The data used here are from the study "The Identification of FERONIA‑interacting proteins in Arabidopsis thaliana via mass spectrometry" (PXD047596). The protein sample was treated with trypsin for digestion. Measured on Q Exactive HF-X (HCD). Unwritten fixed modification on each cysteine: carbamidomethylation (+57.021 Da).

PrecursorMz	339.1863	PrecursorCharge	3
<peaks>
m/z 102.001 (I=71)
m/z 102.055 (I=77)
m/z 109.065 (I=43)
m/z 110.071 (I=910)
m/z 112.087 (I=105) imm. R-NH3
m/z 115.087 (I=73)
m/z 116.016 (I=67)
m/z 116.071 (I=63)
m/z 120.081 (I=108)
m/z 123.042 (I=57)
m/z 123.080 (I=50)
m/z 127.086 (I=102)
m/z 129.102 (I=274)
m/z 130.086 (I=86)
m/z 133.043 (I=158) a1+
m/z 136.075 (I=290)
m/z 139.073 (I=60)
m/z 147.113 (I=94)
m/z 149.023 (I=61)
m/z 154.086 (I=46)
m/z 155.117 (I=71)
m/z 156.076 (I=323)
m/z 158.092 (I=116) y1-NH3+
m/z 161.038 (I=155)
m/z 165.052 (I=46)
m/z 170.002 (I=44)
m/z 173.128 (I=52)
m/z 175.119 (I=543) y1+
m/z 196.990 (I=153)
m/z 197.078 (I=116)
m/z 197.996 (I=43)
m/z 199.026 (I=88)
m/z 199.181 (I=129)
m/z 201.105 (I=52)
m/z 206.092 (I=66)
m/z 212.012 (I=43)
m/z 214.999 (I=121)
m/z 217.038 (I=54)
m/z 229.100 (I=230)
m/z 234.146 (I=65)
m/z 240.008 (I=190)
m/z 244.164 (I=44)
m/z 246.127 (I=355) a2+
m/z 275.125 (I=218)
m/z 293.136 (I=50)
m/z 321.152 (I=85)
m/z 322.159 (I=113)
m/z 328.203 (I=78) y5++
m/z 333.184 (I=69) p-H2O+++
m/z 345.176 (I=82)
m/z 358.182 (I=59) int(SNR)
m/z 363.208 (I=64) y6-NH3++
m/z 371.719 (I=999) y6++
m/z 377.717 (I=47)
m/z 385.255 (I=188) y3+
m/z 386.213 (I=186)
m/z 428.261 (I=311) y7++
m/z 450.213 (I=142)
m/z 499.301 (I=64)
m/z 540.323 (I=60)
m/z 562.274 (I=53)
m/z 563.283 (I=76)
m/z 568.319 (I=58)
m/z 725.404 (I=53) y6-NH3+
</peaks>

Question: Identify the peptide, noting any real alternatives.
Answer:
1) CISNRPIR	99%

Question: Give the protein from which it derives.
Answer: Early nodulin-like protein 19 (ENODL19, Q9STZ8), residues 80 to 87; the same sequence is also encoded elsewhere (other genes: 1).

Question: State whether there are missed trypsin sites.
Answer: None present.

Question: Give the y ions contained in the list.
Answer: y1, y3, y5, y6 and y7.

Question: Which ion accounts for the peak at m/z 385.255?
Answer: You are looking at y3+ at m/z 385.255, which corresponds to the last 3 residues (PIR), charge 1+.